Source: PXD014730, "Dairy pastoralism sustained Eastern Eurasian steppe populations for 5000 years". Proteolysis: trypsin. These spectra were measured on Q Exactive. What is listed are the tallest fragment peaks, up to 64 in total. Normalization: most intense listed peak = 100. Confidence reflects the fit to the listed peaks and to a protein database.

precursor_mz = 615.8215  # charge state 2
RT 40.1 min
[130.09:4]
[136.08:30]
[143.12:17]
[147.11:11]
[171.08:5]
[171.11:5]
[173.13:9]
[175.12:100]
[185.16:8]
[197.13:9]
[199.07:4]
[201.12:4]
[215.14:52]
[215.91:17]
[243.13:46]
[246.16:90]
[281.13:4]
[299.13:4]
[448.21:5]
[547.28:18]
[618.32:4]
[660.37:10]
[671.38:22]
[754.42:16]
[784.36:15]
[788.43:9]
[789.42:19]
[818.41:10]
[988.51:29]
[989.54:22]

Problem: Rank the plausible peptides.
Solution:
  IEAEQIVSDAR [confident]

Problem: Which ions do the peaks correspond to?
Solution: 175.12 [y1] | 246.16 [y2] | 215.14 [a2] | 243.13 [b2] | 988.51 [y9] | 547.28 [y5] | 660.37 [y6] | 788.43 [y7] | 448.21 [y4]